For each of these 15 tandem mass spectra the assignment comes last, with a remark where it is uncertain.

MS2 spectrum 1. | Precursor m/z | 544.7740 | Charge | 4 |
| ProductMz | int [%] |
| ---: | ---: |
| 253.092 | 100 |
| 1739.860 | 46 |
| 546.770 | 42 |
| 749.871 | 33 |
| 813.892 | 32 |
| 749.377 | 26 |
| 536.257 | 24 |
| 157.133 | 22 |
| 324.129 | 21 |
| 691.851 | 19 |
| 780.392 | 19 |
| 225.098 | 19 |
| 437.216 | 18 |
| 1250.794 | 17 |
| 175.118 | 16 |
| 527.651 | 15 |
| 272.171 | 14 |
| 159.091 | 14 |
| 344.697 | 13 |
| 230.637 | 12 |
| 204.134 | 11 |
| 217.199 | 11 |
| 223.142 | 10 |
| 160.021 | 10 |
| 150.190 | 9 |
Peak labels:
175.118 → y1
225.098 → a2
253.092 → b2
324.129 → b3
437.216 → b4
749.377 → y12^2+
813.892 → y13^2+
1739.860 → y14
Leading candidate: DHALLEEQSK[Methyl]QQSNEHLR
Estimated confidence: speculative, 25%
Next best: DHALLEEQSKQQSNE[Methyl]HLR, speculative, 5%; DHALLEE[Methyl]QSKQQSNEHLR, speculative, 5%

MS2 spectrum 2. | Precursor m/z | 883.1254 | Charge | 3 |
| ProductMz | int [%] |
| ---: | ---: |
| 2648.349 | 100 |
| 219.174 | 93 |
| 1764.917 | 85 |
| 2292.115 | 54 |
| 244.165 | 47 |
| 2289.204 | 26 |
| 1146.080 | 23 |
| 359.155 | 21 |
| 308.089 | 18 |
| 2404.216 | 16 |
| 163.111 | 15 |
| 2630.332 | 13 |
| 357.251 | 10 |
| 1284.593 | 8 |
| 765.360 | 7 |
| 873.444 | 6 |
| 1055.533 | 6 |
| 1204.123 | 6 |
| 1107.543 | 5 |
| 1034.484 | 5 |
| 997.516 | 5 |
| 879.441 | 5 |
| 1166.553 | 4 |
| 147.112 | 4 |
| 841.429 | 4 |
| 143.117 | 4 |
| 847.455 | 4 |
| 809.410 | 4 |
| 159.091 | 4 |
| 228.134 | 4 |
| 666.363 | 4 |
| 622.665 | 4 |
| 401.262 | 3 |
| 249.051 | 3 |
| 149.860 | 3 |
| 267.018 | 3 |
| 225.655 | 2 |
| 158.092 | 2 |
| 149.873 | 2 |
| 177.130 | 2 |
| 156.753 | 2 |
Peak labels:
147.112 → y1
244.165 → y2
357.251 → y3
359.155 → b3
1146.080 → b20^2+
1764.917 → y15
2289.204 → y20
2404.216 → b21
Leading candidate: KDDPVTNLNNAFEVAEK[Methyl]YLDIPK
Estimated confidence: speculative, 20%
Next best: KDDPVTNLNNAFE[Methyl]VAEKYLDIPK, speculative, 5%; KDDPVTNLNNAFEVAE[Methyl]KYLDIPK, speculative, 5%; KDDPVTNLNNAFEVAEKYLD[Methyl]IPK, speculative, 5%

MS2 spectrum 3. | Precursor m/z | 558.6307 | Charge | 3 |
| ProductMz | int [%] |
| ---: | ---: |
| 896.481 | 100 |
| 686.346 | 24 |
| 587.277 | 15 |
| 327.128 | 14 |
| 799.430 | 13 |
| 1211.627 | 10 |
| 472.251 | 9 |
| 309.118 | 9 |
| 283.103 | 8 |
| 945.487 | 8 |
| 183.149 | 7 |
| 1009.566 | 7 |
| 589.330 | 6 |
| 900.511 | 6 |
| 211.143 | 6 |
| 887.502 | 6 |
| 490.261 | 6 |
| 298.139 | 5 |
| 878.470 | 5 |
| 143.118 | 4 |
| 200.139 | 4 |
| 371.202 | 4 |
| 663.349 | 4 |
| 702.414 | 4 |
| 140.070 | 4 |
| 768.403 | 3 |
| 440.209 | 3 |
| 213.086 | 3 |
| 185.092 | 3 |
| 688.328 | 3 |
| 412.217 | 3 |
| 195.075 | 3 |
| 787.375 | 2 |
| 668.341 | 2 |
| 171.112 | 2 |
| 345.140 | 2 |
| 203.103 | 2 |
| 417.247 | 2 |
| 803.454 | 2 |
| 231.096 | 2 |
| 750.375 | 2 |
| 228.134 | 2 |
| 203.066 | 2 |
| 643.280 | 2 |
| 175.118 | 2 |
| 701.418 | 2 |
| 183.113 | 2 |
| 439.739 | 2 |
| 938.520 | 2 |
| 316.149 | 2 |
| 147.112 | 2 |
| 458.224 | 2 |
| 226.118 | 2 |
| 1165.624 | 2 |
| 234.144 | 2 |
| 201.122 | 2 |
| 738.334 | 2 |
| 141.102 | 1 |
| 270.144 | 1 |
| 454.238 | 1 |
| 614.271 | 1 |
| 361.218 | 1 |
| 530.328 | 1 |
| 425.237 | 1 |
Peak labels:
147.112 → y1
417.247 → y4
530.328 → y5
688.328 → b6
787.375 → b7
887.502 → y8
Leading candidate: VK[Methyl]DTDDVPM[Oxidation]ILVGNK
Estimated confidence: speculative, 10%
Next best: VKDTDD[Methyl]VPM[Oxidation]ILVGNK, speculative, 5%; VKDTD[Methyl]DVPM[Oxidation]ILVGNK, speculative, 5%; VKD[Methyl]TDDVPM[Oxidation]ILVGNK, speculative, 5%

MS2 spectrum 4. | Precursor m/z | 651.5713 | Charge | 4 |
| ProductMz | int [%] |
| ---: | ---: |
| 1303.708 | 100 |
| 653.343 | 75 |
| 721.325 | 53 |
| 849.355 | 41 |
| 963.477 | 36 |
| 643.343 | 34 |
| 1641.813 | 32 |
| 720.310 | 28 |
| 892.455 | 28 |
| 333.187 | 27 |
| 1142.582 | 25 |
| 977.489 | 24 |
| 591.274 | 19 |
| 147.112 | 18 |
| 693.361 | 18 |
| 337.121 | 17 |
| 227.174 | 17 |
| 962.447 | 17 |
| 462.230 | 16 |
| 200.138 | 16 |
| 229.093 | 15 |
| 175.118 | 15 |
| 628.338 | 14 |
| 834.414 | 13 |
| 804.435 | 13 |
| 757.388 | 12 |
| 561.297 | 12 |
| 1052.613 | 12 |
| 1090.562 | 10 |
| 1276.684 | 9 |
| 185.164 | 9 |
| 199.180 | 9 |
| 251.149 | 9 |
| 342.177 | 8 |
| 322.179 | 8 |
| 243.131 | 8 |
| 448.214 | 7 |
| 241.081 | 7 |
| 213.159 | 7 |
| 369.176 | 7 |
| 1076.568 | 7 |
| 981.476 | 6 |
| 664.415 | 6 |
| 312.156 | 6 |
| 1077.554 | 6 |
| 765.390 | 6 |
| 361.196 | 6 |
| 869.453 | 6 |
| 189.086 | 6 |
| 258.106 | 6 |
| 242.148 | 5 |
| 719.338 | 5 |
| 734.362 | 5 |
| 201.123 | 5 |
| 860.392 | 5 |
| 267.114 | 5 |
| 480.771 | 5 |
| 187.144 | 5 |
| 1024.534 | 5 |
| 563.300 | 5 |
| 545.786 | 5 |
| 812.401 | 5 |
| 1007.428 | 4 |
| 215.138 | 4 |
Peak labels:
175.118 → y1
333.187 → y3
462.230 → y4
563.300 → b9-17^2+
591.274 → y5
628.338 → b10^2+
720.310 → y6
757.388 → b12^2+
812.401 → b13-18^2+
849.355 → y7
869.453 → b14-17^2+
962.447 → y8
1142.582 → b9
1641.813 → b13
Leading candidate: K[Methyl]KMQQNIQELEEQLEEEESAR
Estimated confidence: speculative, 35%
Next best: KK[Methyl]MQQNIQELEEQLEEEESAR, speculative, 35%; KKMQQNIQE[Methyl]LEEQLEEEESAR, speculative, 10%

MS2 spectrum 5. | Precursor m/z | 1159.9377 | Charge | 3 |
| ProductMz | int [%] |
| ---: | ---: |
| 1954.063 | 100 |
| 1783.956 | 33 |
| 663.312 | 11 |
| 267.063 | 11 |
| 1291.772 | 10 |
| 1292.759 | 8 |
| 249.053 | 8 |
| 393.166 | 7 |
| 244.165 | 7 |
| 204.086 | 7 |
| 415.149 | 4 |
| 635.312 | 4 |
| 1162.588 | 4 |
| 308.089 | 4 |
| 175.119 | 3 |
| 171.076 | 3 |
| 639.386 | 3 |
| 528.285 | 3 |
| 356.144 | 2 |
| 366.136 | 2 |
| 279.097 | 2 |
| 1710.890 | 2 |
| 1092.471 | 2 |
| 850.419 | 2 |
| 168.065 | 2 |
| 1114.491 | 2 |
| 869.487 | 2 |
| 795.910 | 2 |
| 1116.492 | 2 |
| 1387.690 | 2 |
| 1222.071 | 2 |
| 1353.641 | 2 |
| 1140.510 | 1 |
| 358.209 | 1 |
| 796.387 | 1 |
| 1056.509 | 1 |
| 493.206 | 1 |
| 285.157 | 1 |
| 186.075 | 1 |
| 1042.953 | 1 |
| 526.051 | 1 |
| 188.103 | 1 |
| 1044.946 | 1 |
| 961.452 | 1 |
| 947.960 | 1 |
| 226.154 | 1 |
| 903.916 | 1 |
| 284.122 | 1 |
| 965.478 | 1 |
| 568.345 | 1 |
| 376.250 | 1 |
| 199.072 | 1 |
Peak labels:
226.154 → y2-18
244.165 → y2
284.122 → int(APD)
358.209 → y3
568.345 → y5
639.386 → y6
1783.956 → y16
1954.063 → y18
Leading candidate: IWYHTFYNELRVAPDEHPILLTEAPLNPK as its M+1 isotope
Estimated confidence: good, 85%
Calculated monoisotopic mass: 3475.7929 Da
Order taken from the database: I1-R11, V12-A13, P14-E23, P25-L26, P28-K29

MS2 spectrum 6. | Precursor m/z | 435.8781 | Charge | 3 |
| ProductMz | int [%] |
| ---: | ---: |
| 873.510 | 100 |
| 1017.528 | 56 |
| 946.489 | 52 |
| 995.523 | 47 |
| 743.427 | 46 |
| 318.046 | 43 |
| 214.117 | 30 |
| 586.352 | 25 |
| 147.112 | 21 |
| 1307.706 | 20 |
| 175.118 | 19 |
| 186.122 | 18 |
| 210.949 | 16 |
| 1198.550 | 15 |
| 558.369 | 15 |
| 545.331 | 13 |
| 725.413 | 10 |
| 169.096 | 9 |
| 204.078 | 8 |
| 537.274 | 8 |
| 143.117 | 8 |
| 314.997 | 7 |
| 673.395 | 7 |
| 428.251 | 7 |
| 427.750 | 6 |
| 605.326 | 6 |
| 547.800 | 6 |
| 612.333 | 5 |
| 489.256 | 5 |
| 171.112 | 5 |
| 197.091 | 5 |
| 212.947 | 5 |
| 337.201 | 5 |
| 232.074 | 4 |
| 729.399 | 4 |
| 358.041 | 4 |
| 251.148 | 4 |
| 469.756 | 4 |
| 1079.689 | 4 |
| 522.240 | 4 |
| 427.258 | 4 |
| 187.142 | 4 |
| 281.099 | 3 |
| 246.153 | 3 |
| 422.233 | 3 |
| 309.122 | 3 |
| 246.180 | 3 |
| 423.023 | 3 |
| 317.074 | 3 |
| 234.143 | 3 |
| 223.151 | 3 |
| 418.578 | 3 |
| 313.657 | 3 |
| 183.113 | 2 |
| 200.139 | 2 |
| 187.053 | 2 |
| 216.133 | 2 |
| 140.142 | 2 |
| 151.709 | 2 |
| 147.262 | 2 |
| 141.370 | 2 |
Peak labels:
175.118 → y1
186.122 → y3-17^2+
246.153 → y2
337.201 → y6^2+
428.251 → int(DAVK[Methyl])
558.369 → y5
673.395 → y6
946.489 → y9
1017.528 → y10
Leading candidate: GAC[Carbamidomethyl]AGSEDAVK[Methyl]AR
Estimated confidence: good, 85%
Calculated monoisotopic mass: 1304.6143 Da
Order taken from the database: G1-C3, G5-E7, A9-K11

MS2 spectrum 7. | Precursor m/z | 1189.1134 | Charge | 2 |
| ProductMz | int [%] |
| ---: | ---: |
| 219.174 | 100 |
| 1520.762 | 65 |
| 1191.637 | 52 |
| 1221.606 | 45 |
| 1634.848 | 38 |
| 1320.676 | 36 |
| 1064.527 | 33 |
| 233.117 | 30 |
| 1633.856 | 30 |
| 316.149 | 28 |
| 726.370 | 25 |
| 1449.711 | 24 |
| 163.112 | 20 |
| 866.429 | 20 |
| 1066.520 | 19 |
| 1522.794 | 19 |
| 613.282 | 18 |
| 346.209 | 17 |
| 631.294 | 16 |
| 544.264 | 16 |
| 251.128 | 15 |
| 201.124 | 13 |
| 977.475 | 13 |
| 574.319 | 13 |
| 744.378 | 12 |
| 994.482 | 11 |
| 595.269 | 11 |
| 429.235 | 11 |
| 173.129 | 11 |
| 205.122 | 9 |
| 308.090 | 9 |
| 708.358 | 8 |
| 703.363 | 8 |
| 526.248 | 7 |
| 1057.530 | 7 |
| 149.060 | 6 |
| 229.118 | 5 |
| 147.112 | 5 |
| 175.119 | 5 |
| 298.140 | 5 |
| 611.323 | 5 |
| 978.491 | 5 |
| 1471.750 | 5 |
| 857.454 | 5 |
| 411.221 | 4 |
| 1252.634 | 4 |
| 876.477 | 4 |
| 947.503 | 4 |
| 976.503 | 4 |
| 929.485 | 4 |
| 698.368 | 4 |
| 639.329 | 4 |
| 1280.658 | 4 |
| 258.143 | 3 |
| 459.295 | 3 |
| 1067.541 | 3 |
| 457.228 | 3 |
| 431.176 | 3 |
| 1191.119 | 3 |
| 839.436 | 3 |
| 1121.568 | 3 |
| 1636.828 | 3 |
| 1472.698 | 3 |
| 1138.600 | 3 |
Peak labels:
147.112 → y1
173.129 → a2
201.124 → b2
229.118 → int(LD)
258.143 → y2-17
298.140 → b3-18
316.149 → b3
346.209 → y3
411.221 → b4-18
429.235 → b4
431.176 → int(DLDS)
457.228 → int(LDLD)
459.295 → y4
526.248 → b5-18
544.264 → b5
574.319 → y5
613.282 → b6-18
631.294 → b6
703.363 → y6
726.370 → b7-18
744.378 → b7
839.436 → b8-18
857.454 → b8
866.429 → y7
977.475 → y8-17
994.482 → y8
1057.530 → b10
1138.600 → b11-18
1221.606 → y10
1320.676 → y11
1449.711 → y12
1520.762 → y13
1633.856 → y14
1634.848 → y14 isotope
Leading candidate: SLDLDSIIAEVK[Formyl]AQYEDIAQK
Estimated confidence: good, 90%
Calculated monoisotopic mass: 2376.2060 Da
Order taken from the database: S1-L2, K12-A13, A19-Q20

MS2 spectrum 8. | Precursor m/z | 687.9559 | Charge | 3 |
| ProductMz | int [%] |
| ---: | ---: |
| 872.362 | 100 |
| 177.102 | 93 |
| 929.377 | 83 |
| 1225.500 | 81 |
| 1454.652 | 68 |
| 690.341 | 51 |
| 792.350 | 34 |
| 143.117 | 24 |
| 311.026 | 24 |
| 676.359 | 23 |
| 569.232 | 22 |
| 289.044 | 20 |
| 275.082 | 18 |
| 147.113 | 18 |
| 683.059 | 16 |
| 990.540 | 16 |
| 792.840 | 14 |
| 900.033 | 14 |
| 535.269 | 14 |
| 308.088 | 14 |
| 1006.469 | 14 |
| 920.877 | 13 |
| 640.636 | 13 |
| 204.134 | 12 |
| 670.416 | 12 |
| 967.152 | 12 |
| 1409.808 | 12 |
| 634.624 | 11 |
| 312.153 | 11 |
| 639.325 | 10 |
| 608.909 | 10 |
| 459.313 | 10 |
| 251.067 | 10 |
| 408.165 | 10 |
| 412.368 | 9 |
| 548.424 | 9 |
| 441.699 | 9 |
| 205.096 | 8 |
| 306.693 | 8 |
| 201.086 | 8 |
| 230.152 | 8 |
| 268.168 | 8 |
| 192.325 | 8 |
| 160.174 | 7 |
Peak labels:
147.113 → y1
177.102 → a2
201.086 → int(EA)
205.096 → b2
230.152 → int(SK[Methyl])
275.082 → int(NC[Carbamidomethyl])
569.232 → y4
792.350 → y13^2+
872.362 → y14^2+
920.877 → y15-17^2+
929.377 → y15^2+
1225.500 → y10
1454.652 → y12
Leading candidate: GFNC[Carbamidomethyl]ESK[Methyl]PEAEETC[Carbamidomethyl]FDK
Estimated confidence: speculative, 30%
Next best: GFNC[Carbamidomethyl]E[Methyl]SKPEAEETC[Carbamidomethyl]FDK, speculative, 10%

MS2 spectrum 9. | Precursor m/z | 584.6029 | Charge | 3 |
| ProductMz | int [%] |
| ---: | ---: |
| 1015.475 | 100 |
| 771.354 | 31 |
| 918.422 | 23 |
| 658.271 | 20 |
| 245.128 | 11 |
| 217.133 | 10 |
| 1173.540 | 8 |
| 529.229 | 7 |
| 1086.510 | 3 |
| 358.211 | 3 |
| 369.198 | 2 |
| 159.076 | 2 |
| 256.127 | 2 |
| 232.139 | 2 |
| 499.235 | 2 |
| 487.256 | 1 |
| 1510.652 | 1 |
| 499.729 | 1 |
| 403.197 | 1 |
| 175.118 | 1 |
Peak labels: no assignments
Leading candidate: unidentified

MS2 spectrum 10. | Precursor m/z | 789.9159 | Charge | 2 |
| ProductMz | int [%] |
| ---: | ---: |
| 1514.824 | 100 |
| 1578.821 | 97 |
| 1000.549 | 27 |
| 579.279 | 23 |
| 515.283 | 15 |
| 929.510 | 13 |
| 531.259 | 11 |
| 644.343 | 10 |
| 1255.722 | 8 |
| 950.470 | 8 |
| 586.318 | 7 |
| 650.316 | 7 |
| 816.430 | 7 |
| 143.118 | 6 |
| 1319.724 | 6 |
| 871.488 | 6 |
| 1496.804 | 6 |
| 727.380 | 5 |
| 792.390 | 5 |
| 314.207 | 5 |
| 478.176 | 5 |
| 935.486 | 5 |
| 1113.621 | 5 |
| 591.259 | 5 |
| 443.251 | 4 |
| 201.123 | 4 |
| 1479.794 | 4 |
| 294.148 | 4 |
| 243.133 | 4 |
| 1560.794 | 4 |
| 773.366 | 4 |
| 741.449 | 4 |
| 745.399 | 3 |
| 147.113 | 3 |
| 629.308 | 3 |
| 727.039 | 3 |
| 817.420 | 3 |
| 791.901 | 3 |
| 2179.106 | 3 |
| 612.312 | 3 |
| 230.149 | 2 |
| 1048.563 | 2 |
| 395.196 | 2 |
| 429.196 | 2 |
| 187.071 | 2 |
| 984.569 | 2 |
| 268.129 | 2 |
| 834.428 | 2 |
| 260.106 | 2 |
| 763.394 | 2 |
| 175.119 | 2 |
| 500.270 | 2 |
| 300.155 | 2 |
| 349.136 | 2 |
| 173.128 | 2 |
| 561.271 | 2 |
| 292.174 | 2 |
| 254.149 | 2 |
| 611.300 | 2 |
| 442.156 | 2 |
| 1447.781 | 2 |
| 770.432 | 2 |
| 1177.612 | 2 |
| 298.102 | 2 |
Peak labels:
147.113 → y1
230.149 → y2-64
260.106 → b2
294.148 → y2
395.196 → y3
515.283 → y5-64
531.259 → b4
561.271 → y5-18
579.279 → y5
586.318 → y6-64
644.343 → b5
650.316 → y6
727.380 → b6-18
763.394 → y7
816.430 → b7
871.488 → y9-64
929.510 → b8
935.486 → y9
984.569 → y10-64
1000.549 → b9
1048.563 → y10
1113.621 → y11-64
1177.612 → y11
1255.722 → y12-64
1319.724 → y12
1447.781 → y13
1578.821 → p
Leading candidate: MQK[Methyl]EITALAPSTM[Oxidation]K
Estimated confidence: good, 90%
Calculated monoisotopic mass: 1577.8157 Da
Order taken from the database: T6-A7, P10-S11

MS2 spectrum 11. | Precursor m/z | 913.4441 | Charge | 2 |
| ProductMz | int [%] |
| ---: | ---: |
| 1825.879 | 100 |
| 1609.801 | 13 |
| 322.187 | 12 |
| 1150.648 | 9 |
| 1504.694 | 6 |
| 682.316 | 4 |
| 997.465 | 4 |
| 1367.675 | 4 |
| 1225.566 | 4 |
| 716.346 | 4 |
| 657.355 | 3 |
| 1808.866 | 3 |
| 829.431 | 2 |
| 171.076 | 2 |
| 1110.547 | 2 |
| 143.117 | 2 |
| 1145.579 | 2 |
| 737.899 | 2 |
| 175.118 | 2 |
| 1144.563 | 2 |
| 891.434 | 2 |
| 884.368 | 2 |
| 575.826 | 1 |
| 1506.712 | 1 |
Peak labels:
175.118 → y1
322.187 → y2
682.316 → y6
716.346 → b6
829.431 → b7
884.368 → y8
997.465 → y9
1110.547 → y10
1144.563 → b10
1225.566 → y11
1367.675 → y12
1504.694 → b14
1609.801 → y14
1825.879 → p
Leading candidate: TDLEK[Methyl]DIISDTSGDFR
Estimated confidence: good, 90%
Calculated monoisotopic mass: 1824.8741 Da
Order taken from the database: T1-D2, L3-E4, S9-D10, T11-D14

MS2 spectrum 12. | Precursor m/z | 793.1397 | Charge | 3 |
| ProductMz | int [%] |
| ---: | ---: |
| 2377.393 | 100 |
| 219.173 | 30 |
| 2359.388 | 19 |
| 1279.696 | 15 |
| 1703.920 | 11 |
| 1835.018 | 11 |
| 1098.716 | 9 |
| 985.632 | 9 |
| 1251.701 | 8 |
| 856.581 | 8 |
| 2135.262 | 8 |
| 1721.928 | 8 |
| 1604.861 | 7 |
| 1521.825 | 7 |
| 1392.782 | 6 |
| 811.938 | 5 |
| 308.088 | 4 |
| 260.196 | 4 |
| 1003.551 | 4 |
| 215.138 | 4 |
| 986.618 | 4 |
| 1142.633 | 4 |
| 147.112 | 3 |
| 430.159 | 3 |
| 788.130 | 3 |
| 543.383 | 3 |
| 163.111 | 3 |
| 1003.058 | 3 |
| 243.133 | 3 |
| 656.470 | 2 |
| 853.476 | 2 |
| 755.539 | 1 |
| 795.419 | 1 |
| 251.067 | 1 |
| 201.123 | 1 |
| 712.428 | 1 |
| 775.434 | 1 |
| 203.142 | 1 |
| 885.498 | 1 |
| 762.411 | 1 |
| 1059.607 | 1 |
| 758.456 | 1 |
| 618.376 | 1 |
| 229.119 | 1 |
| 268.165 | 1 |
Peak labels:
147.112 → y1
201.123 → int(LS)
215.138 → a2
243.133 → b2
260.196 → y2
543.383 → y5
656.470 → y6
712.428 → y21^3+
755.539 → y7
811.938 → b16^2+
856.581 → y8
885.498 → b9
985.632 → y9
1003.058 → b20^2+
1003.551 → b20^2+ isotope
1059.607 → b21^2+
1098.716 → y10
1142.633 → b12
1251.701 → a13
1279.696 → b13
1392.782 → b14
1521.825 → b15
1604.861 → b16-18
1703.920 → b17-18
1721.928 → b17
1835.018 → b18
2135.262 → y21
2377.393 → p
Leading candidate: ELASALK[Methyl]SALSGHLETVILGLLK
Estimated confidence: fair, 75%

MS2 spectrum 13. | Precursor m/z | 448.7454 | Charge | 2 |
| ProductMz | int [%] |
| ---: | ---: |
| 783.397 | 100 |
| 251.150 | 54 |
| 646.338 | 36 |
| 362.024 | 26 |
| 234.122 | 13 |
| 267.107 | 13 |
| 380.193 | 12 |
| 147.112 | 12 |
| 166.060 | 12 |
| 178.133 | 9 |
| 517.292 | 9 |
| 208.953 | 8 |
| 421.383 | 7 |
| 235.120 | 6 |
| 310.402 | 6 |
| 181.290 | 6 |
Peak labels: no assignments
Leading candidate: not identified

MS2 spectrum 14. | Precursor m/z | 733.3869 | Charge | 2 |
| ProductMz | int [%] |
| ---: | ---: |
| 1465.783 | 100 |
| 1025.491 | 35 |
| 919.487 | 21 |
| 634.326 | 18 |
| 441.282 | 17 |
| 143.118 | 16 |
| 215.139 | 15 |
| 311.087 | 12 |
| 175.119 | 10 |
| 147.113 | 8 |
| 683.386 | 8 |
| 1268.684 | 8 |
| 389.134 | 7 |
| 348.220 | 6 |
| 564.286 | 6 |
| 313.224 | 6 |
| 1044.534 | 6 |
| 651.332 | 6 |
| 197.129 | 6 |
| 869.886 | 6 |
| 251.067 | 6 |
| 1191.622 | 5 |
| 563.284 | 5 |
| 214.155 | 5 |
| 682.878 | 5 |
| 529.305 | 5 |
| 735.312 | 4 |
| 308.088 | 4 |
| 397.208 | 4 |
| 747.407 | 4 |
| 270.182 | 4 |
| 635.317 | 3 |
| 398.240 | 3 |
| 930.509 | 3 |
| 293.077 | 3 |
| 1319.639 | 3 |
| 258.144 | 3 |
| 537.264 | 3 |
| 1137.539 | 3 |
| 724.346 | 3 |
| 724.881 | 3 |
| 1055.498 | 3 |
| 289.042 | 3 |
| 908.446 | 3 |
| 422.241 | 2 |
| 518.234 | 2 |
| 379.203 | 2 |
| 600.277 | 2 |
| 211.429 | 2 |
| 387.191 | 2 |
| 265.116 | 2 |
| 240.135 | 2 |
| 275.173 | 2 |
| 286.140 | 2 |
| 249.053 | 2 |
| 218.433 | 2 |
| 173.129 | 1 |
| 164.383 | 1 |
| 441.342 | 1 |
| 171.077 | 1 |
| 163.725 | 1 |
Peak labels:
147.113 → y1
197.129 → b2-17
214.155 → b2
258.144 → y2-17
275.173 → y2
313.224 → b3
422.241 → y3
441.282 → b4
537.264 → y4
651.332 → b11-18^2+
683.386 → b6-18
724.881 → p-17^2+
1025.491 → y8
1044.534 → b9
1191.622 → b10
1319.639 → b11
Leading candidate: AK[Methyl]VQPYLDDFQK
Estimated confidence: good, 85%
Calculated monoisotopic mass: 1464.7613 Da
Order taken from the database: A1-K2, P5-D8

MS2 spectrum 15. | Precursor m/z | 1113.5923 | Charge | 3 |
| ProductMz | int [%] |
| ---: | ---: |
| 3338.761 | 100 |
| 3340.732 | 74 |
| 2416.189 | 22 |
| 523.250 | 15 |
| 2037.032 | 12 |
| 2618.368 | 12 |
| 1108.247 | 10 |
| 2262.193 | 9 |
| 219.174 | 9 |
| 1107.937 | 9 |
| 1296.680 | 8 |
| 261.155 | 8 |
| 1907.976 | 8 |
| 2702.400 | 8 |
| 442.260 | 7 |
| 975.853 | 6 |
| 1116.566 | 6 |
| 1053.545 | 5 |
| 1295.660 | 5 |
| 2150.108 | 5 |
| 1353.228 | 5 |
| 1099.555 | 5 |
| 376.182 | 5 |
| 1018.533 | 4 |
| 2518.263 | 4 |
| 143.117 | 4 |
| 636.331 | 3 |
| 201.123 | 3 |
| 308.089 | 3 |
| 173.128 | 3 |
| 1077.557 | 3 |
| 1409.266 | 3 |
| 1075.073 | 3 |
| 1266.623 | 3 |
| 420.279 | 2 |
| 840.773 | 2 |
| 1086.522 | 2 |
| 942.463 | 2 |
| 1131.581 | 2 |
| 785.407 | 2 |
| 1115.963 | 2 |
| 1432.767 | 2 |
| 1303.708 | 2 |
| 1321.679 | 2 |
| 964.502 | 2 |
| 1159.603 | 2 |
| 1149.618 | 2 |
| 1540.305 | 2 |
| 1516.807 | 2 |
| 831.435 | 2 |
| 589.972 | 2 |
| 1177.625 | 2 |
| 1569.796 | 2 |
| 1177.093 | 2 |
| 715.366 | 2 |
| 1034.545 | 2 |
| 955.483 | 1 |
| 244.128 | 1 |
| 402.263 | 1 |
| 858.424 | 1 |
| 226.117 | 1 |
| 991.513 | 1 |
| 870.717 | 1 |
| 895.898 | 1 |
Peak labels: no assignments
Leading candidate: not identified

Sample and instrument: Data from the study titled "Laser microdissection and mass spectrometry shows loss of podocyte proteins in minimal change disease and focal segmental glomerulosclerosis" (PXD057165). The sample originates from Homo sapiens. Digest: trypsin. Measurements were performed with Q Exactive as the instrument.